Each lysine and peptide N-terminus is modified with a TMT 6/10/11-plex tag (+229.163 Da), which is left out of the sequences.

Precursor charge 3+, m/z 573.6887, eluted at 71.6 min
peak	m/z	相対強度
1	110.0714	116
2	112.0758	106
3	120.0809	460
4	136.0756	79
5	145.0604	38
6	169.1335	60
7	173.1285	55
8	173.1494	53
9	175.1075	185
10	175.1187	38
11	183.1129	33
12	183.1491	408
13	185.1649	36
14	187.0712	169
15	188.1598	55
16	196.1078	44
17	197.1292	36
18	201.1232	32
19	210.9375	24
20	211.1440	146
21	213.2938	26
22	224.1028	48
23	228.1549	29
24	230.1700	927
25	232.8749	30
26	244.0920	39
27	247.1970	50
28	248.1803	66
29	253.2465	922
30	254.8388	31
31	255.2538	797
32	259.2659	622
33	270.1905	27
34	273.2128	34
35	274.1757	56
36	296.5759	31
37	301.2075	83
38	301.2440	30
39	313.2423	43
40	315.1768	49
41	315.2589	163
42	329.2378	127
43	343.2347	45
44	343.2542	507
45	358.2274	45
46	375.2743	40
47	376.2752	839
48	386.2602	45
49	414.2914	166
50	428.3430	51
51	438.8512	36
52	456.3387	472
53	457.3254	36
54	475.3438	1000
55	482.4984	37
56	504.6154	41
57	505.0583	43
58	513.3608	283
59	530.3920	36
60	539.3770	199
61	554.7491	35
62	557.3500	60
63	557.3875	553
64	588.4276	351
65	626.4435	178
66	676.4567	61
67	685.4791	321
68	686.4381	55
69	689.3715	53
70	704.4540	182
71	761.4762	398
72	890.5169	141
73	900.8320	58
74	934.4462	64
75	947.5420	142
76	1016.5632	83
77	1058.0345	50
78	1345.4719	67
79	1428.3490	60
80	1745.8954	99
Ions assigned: 376.2752 = y1; 475.3438 = y2; 588.4276 = y3; 685.4791 = y4; 343.2542 = b1; 456.3387 = b2; 557.3875 = b3; 704.4540 = b4; 761.4762 = b5; 890.5169 = b6; 947.5420 = b7; 539.3770 = b3-H2O; 686.4381 = b4-H2O; 1016.5632 = b8-H2O; 315.2589 = a1; 428.3430 = a2; 676.4567 = a4; 145.0604 = internal GS; 183.1491 = internal PL-CO; 187.0712 = internal GE; 211.1440 = internal PL; 244.0920 = internal GEG; 120.0809 = immonium F; 230.1700 = whole tag
Best hit: LITFGEGSPLVK
Est. probability: 99%
Also possible: none close
Elemental formula: C75[13C]8H137N15[15N]2O21 | Theoretical neutral mass: 1718.0384 Da | Backbone bonds with an ion: 11 of 11 | From protein: Bet v I/Major latex protein domain-containing protein (KIW84_043757, A0A9D4XIV2) | Protein positions: 57-68 | Species: Pisum sativum | Neutral mass: 1718.044 Da | Order taken from the database: none

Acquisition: This sample is of Lathyrus oleraceus subsp. oleraceus origin. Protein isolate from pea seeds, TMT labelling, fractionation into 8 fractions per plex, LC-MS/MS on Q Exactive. The sample: material: seed protein isolate. The protease here was trypsin. For these measurements the instrument was Q Exactive.